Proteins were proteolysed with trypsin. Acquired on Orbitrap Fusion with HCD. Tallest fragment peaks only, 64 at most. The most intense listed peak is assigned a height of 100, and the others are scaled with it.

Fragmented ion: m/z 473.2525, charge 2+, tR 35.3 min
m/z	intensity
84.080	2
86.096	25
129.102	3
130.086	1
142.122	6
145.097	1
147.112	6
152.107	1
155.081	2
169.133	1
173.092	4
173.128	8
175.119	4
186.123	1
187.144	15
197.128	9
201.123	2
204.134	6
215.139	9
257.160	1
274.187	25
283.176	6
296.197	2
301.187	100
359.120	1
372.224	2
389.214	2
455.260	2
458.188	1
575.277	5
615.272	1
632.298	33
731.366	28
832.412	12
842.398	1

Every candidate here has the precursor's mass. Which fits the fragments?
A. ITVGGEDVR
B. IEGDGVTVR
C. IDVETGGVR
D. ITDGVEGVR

A, sequence ITVGGEDVR.

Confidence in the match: confident, 99%
Interpreted peaks:
Imm-L/I	86.096
TV-CO internal	173.128
y1	175.119
a2	187.144
b2-H2O	197.128
TV internal	201.123
b2	215.139
y2-NH3	257.160
y2	274.187
b3-H2O	296.197
GGED internal	359.120
y3	389.214
y5	575.277
y6-NH3	615.272
y6	632.298
y7	731.366
y8	832.412